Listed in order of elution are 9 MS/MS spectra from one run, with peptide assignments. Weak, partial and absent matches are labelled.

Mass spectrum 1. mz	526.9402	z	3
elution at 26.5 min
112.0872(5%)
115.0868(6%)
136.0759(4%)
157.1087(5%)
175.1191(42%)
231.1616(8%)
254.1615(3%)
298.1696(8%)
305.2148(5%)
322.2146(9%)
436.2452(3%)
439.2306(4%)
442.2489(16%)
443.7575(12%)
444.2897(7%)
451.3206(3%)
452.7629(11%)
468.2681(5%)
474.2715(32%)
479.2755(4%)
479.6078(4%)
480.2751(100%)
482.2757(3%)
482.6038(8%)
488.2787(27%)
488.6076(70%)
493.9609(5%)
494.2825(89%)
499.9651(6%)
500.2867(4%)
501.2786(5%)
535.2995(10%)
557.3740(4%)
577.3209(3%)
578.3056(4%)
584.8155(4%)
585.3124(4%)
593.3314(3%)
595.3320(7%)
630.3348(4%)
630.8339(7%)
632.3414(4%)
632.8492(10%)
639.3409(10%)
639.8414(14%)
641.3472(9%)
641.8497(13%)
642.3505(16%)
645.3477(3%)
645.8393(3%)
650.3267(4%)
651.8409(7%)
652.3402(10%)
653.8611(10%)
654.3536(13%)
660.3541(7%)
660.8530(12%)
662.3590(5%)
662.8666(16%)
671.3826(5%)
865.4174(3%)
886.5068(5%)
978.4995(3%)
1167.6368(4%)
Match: (tmtpro)-RLS(ph)QDTYRR 99%
Modified residues: a TMTpro tag on the N-terminus and phosphorylation on S3 | Residues the ladder does not order: L2-D5, Y7-R8
Ions assigned: immonium R-NH3 112.0872 | immonium Y 136.0759 | y1-H2O 157.1087 | y1 175.1191 | b1 2+ 231.1616 | y4 2+ 298.1696 | whole tag 305.2148 | b3-H3PO4 2+ 322.2146 | b5-H3PO4 2+ 443.7575 | y3 494.2825 | b2-NH3 557.3740 | y4-H2O 577.3209 | y4-NH3 578.3056 | y4 595.3320 | b8-H3PO4 2+ 653.8611 | b5-H3PO4 886.5068

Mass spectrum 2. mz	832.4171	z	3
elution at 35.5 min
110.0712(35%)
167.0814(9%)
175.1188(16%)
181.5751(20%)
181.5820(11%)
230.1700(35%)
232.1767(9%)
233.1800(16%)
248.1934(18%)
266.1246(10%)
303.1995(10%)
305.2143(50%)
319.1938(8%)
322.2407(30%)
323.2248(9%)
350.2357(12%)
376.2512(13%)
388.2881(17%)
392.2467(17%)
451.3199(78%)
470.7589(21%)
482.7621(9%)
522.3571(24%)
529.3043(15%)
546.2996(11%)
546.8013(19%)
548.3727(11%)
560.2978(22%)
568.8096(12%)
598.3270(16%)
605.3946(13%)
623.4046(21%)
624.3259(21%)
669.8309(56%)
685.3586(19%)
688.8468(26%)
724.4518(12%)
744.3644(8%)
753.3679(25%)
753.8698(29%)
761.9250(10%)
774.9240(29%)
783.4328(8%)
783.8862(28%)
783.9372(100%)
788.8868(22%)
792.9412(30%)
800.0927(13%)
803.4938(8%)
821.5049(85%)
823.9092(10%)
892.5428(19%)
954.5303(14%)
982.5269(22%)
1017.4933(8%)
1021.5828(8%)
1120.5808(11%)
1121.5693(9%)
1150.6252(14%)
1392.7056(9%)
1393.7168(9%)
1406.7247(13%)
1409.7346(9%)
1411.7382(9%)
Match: (tmtpro)-SHS(ph)SPSLHQEEAPTTAK(tmtpro) 45%; or (tmtpro)-SHSS(ph)PSLHQEEAPTTAK(tmtpro) 40%; or (tmtpro)-SHSSPS(ph)LHQEEAPTTAK(tmtpro) 10%
Ions assigned for the first candidate: immonium H 110.0712 | internal-HQ 266.1246 | y3-H2O 2+ 303.1995 | whole tag 305.2143 | b1 392.2467 | y1 451.3199 | y2 522.3571 | b2 529.3043 | b8-H3PO4 2+ 560.2978 | b3-H3PO4 598.3270 | y3-H2O 605.3946 | y3 623.4046 | b9-H3PO4 2+ 624.3259 | b4-H3PO4 685.3586 | b10-H3PO4 2+ 688.8468 | y4 724.4518 | b11-H3PO4 2+ 753.3679 | b11-H3PO4 2+ 13C 753.8698 | b12-H3PO4 2+ 788.8868 | y5-H2O 803.4938 | y5 821.5049 | y6 892.5428 | b7-H3PO4 982.5269 | y7 1021.5828 | y8 1150.6252

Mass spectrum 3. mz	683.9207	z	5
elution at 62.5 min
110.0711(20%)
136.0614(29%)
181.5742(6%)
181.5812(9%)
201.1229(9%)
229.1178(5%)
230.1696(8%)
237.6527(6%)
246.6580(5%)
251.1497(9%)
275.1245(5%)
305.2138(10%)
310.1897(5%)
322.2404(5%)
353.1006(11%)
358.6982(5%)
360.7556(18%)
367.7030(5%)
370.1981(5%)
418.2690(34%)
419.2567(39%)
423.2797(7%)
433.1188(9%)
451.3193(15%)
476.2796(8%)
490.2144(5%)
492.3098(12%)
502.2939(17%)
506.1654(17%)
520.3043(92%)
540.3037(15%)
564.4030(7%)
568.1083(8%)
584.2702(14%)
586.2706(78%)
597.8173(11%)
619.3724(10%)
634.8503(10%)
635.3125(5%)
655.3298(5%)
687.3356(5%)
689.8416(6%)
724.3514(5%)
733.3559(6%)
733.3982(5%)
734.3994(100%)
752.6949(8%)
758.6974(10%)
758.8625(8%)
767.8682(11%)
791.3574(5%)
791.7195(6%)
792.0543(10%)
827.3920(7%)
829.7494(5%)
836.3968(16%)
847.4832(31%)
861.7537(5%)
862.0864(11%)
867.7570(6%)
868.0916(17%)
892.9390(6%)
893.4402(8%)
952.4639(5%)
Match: (tmtpro)-NTVDLVNTHHLHS(ph)SS(ph)DDEDDRLK(tmtpro) 60%; or (tmtpro)-NTVDLVNTHHLHSS(ph)S(ph)DDEDDRLK(tmtpro) 15%; or (tmtpro)-NTVDLVNTHHLHS(ph)S(ph)SDDEDDRLK(tmtpro) 10%; or (tmtpro)-NTVDLVNT(ph)HHLHSSS(ph)DDEDDRLK(tmtpro) 5%
Ions assigned for the first candidate: immonium H 110.0711 | internal-TV 201.1229 | internal-DL 229.1178 | internal-HL 251.1497 | internal-HH 275.1245 | whole tag 305.2138 | y3 2+ 360.7556 | y4 2+ 418.2690 | b1 419.2567 | y1 451.3193 | internal-NTHH 490.2144 | a2 492.3098 | b2-H2O 502.2939 | b2 520.3043 | y6 2+ 540.3037 | y2 564.4030 | y7 2+ 597.8173 | b3 619.3724 | y8 2+ 655.3298 | y9-H3PO4 2+ 689.8416 | y10-H3PO4 2+ 733.3559 | b4 734.3994 | b5 847.4832

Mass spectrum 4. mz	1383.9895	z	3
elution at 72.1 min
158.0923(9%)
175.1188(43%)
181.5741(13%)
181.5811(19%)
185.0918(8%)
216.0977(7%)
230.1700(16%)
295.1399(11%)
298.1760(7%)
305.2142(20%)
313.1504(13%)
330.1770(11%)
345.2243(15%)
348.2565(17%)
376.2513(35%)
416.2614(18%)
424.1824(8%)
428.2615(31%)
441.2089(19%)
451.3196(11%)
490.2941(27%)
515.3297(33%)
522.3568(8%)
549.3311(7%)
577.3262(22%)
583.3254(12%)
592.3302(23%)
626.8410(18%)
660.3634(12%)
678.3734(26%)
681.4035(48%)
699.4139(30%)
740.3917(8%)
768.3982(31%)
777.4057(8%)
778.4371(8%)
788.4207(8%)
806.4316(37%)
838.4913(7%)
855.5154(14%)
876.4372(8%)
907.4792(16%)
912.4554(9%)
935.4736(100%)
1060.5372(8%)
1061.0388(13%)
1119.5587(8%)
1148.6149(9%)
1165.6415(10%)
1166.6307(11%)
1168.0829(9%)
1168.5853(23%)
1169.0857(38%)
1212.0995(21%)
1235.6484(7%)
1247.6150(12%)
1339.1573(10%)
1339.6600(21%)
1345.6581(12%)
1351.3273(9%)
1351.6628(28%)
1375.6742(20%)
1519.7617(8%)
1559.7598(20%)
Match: (tmtpro)-ANSTQEPSQQPASSGASPLSASEGPES(ph)PGSSRPSVAGLR 85%; or (tmtpro)-ANSTQEPSQQPASSGASPLSASEGPESPGSS(ph)RPSVAGLR 10%
Modified residues: a TMTpro tag on the N-terminus and phosphorylation on S27 | Residues the ladder does not order: P7-S8, P11-S27, P28-S31, P33-S34, G37-L38
Ions assigned for the first candidate: y1-NH3 158.0923 | y1 175.1188 | internal-PS 185.0918 | internal-SQ 216.0977 | internal-PSQ-H2O 295.1399 | internal-SPL 298.1760 | whole tag 305.2142 | internal-PSQ 313.1504 | y3 345.2243 | a1 348.2565 | b1 376.2513 | y4 416.2614 | y8 2+ 428.2615 | internal-PSQQ 441.2089 | b2 490.2941 | y5 515.3297 | a3 549.3311 | b3 577.3262 | y12-H2O 2+ 583.3254 | y12 2+ 592.3302 | y13-H3PO4 2+ 626.8410 | b4-H2O 660.3634 | b4 678.3734 | y7-H2O 681.4035 | y7 699.4139 | y16-H3PO4 2+ 768.3982 | a5 778.4371 | b5-H2O 788.4207 | b5 806.4316 | y8-NH3 838.4913 | y8 855.5154 | y18-H3PO4 2+ 876.4372 | a6 907.4792 | b6 935.4736 | y22-H3PO4 2+ 1060.5372 | y22-H3PO4 2+ 13C 1061.0388 | b8 1119.5587 | y12-H2O 1165.6415 | y12-NH3 1166.6307 | y25-H3PO4 2+ 1168.0829 | y25-H3PO4 2+ 13C 1168.5853 | y25-H3PO4 2+ 13C2 1169.0857 | b9 1247.6150 | y29-H3PO4 2+ 1339.1573 | y29-H3PO4 2+ 13C 1339.6600 | parent-H3PO4 3+ 1351.3273 | parent-H3PO4 3+ 13C 1351.6628 | b10 1375.6742

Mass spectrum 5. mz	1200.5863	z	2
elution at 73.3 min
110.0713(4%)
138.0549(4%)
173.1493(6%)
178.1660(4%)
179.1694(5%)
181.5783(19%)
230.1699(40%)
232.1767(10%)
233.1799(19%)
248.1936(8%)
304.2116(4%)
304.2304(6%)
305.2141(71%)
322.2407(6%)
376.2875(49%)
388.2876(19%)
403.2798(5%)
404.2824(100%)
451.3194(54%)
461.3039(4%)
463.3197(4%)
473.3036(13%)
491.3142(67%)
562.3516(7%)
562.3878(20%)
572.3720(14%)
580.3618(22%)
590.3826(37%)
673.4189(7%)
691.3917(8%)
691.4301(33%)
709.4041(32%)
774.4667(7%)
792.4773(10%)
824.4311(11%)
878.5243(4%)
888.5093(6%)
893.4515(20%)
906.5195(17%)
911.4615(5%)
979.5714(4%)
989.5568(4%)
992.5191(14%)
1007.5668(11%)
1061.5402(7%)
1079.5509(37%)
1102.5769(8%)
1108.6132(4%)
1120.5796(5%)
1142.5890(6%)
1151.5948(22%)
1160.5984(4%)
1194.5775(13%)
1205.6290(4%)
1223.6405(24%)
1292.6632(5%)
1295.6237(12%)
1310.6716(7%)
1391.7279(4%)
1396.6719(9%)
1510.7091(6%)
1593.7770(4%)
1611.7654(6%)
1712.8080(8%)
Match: (tmtpro)-VSVTTNTTDSVS(ph)DEEK(tmtpro) 95%
Modified residues: a TMTpro tag on the N-terminus, phosphorylation on S12 and a TMTpro tag on K16 | Residues the ladder does not order: V11-S12
Ions assigned: whole tag 305.2141 | a1 376.2875 | b1 404.2824 | y1 451.3194 | a2 463.3197 | b2-H2O 473.3036 | b2 491.3142 | y2-H2O 562.3516 | a3 562.3878 | b3-H2O 572.3720 | y2 580.3618 | b3 590.3826 | b4-H2O 673.4189 | y3-H2O 691.3917 | b4 691.4301 | y3 709.4041 | b5-H2O 774.4667 | b5 792.4773 | y4 824.4311 | a6 878.5243 | b6-H2O 888.5093 | y5-H3PO4 893.4515 | b6 906.5195 | a7 979.5714 | b7-H2O 989.5568 | y6-H3PO4 992.5191 | b7 1007.5668 | y7-H3PO4 1079.5509 | b8 1108.6132 | parent-H3PO4 2+ 1151.5948 | y8-H3PO4 1194.5775 | b9-H2O 1205.6290 | b9 1223.6405 | b10-H2O 1292.6632 | y9-H3PO4 1295.6237 | b10 1310.6716 | b11-H2O 1391.7279 | y10-H3PO4 1396.6719 | y11-H3PO4 1510.7091 | b13-H3PO4 1593.7770 | y12-H3PO4 1611.7654 | y13-H3PO4 1712.8080

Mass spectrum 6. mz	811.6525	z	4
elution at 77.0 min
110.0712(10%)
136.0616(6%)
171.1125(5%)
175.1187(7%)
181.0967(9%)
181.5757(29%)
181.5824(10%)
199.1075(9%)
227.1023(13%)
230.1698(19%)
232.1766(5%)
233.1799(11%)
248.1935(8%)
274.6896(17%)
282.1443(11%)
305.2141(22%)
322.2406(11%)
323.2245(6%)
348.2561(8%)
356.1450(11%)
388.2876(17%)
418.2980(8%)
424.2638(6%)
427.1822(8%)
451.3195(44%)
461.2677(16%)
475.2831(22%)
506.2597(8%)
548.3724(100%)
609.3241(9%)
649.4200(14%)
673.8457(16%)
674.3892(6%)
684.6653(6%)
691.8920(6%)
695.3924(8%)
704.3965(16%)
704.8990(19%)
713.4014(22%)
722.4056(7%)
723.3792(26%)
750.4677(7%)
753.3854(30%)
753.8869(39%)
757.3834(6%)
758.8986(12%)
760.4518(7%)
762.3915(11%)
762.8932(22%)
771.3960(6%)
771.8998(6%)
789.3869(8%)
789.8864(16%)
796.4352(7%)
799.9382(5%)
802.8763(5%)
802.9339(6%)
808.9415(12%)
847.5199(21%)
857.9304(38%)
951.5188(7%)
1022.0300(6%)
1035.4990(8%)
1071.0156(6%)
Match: (tmtpro)-SS(ph)PK(tmtpro)EEVAS(ph)EPEEAASPTTPK(tmtpro) 85%; or (tmtpro)-S(ph)SPK(tmtpro)EEVAS(ph)EPEEAASPTTPK(tmtpro) 10%
Modified residues: a TMTpro tag on the N-terminus, phosphorylation on S2, a TMTpro tag on K4, phosphorylation on S9 and a TMTpro tag on K21 | Residues the ladder does not order: S1-E5, S9-S16
Ions assigned for the first candidate: y2 2+ 274.6896 | whole tag 305.2141 | internal-EPE 356.1450 | y5 2+ 424.2638 | internal-PEEA 427.1822 | y1 451.3195 | b2-H3PO4 461.2677 | y2 548.3724 | b5 2+ 609.3241 | y3 649.4200 | b6 2+ 673.8457 | b7-H3PO4 2+ 674.3892 | b7 2+ 723.3792 | y4 750.4677 | b8 2+ 758.8986 | y12-H2O 2+ 771.8998 | y5 847.5199 | b10-H3PO4 2+ 857.9304 | b13-H3PO4 2+ 1035.4990 | b14-H3PO4 2+ 1071.0156

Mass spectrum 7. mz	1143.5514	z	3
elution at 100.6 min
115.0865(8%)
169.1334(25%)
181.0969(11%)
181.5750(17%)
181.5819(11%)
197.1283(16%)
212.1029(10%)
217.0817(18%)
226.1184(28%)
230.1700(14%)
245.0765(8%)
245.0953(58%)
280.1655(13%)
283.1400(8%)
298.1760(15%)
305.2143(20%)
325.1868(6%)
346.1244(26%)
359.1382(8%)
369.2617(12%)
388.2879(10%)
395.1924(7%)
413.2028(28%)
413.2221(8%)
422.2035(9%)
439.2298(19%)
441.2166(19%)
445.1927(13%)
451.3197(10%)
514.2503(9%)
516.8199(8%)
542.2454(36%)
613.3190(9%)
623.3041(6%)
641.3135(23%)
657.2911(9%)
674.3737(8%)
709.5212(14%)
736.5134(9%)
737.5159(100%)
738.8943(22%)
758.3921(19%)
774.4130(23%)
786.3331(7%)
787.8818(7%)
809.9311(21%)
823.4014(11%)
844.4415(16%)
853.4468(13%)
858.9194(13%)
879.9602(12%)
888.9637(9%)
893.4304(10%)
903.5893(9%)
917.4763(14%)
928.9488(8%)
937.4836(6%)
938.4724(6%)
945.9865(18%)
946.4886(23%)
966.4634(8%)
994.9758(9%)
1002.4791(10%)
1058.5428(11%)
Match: (tmtpro)-K(tmtpro)PS(ph)EGEEEAASAGGPQVNPM(ox)PVTDEVV 99%
Modified residues: a TMTpro tag on the N-terminus, a TMTpro tag on K1, phosphorylation on S3 and oxidation on M20 | Residues the ladder does not order: P2-E8, S11-G13, P15-N18, P19-M20, P21-V27
Ions assigned: internal-GGP 212.1029 | internal-PVT-H2O 280.1655 | internal-GPQ 283.1400 | internal-PVT 298.1760 | whole tag 305.2143 | internal-PQV 325.1868 | internal-TDE 346.1244 | internal-NPM(ox) 359.1382 | b1 2+ 369.2617 | internal-PVTD 413.2028 | internal-PQVN 439.2298 | internal-PM(ox)PV 441.2166 | internal-VTDE 445.1927 | b4-H3PO4 2+ 516.8199 | internal-PVTDE 542.2454 | internal-PVTDEV 641.3135 | internal-PM(ox)PVTD 657.2911 | b7-H3PO4 2+ 674.3737 | a1 709.5212 | b1 737.5159 | b8-H3PO4 2+ 738.8943 | y7 758.3921 | b9-H3PO4 2+ 774.4130 | b8 2+ 787.8818 | b10-H3PO4 2+ 809.9311 | b9 2+ 823.4014 | b11-H3PO4 2+ 853.4468 | b10 2+ 858.9194 | b12-H3PO4 2+ 888.9637 | b11-H2O 2+ 893.4304 | b3-H3PO4 903.5893 | b13-H3PO4 2+ 917.4763 | b12-H2O 2+ 928.9488 | b14-H3PO4 2+ 945.9865 | b14-H3PO4 2+ 13C 946.4886 | b13 2+ 966.4634 | b14 2+ 994.9758 | y9 1002.4791 | b16-H3PO4 2+ 1058.5428

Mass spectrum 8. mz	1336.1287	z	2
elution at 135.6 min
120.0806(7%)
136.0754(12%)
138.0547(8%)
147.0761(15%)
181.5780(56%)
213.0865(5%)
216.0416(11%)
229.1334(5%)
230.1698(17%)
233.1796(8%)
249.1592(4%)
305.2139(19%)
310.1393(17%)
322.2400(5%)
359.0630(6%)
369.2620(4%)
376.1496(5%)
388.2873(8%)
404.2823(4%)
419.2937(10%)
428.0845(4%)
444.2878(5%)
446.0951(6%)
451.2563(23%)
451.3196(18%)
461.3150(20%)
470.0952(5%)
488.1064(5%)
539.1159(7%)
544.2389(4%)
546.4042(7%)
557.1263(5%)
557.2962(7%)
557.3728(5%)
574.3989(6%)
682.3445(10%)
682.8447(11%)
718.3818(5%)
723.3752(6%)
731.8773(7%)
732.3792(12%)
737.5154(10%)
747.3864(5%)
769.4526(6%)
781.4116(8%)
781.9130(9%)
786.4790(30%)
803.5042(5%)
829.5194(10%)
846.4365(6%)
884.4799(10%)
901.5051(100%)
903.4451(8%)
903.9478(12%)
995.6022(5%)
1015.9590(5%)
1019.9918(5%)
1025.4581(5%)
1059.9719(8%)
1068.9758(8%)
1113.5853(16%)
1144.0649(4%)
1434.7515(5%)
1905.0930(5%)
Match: (tmtpro)-RIPDDPDYSVVEDYS(ph)LLYQ 60%; or (tmtpro)-RIPDDPDYSVVEDY(ph)SLLYQ 35%
Ions assigned for the first candidate: immonium Y 136.0754 | y1 147.0761 | internal-PD 213.0865 | whole tag 305.2139 | y2 310.1393 | internal-PDY 376.1496 | internal-DYS(ph)-H2O 428.0845 | internal-DYS(ph) 446.0951 | b1 461.3150 | a2 546.4042 | b2-NH3 557.3728 | b2 574.3989 | b9 2+ 682.3445 | b9 2+ 13C 682.8447 | b10 2+ 731.8773 | b10 2+ 13C 732.3792 | b4-NH3 769.4526 | b11 2+ 781.4116 | b11 2+ 13C 781.9130 | b4 786.4790 | b5-NH3 884.4799 | b5 901.5051 | b13 2+ 903.4451 | b13 2+ 13C 903.9478 | b15-NH3 2+ 1059.9719 | b7 1113.5853

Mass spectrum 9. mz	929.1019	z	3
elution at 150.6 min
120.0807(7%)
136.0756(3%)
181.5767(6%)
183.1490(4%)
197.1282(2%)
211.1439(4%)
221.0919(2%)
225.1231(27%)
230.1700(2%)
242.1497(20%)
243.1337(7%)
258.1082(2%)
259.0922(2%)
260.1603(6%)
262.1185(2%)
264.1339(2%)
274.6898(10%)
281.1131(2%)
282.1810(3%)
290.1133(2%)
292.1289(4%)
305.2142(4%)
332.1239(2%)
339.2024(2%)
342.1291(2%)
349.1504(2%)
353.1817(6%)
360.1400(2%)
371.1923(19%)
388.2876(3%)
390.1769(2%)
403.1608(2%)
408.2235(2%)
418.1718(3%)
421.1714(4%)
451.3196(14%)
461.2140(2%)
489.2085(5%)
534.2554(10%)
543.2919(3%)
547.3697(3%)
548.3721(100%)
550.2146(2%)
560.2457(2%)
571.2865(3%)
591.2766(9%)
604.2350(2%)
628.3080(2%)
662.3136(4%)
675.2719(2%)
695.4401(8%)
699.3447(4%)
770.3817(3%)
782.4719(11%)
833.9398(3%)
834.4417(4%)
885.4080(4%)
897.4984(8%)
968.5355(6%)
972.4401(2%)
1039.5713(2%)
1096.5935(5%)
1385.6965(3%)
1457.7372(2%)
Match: (ac)-SLQYGAEETPLAGS(ph)YGAADSFPK(tmtpro) 85%; or (ac)-SLQYGAEET(ph)PLAGSYGAADSFPK(tmtpro) 10%
Modified residues: acetylation on the N-terminus, phosphorylation on S14 and a TMTpro tag on K23 | Residues the ladder does not order: S1-L2, E7-Y15
Ions assigned for the first candidate: immonium F 120.0807 | immonium Y 136.0756 | internal-PL-CO 183.1490 | internal-PL 211.1439 | internal-YG 221.0919 | b2-H2O 225.1231 | internal-LQ 242.1497 | b2 243.1337 | internal-GAE 258.1082 | internal-EE 259.0922 | internal-QY-CO 264.1339 | y2 2+ 274.6898 | internal-PLA 282.1810 | internal-QY 292.1289 | whole tag 305.2142 | internal-PLAG 339.2024 | internal-EET-H2O 342.1291 | internal-QYG 349.1504 | b3-H2O 353.1817 | internal-EET 360.1400 | b3 371.1923 | internal-YGAE 421.1714 | y1 451.3196 | b4 534.2554 | y2 548.3721 | b5 591.2766 | b6 662.3136 | y3 695.4401 | y4 782.4719 | y14-H3PO4 2+ 833.9398 | y14-H3PO4 2+ 13C 834.4417 | y5 897.4984 | y6 968.5355 | y7 1039.5713 | y8 1096.5935 | y11-H3PO4 1385.6965

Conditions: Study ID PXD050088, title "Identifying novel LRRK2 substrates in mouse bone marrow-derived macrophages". The origin of the sample is Mus musculus. The study asks how the Parkinson's disease-linked LRRK2 G2019S variant, and a kinase-dead D1994A mutant, change LRRK2 substrate phosphorylation in mouse bone marrow-derived macrophages after lysosomal damage. Wild-type and mutant macrophages, untreated or treated with LLOMe, were compared by TMTpro 16-plex proteomics and phosphoproteomics with four replicates per condition. Proteins were digested with trypsin. Measured on Orbitrap Eclipse (HCD).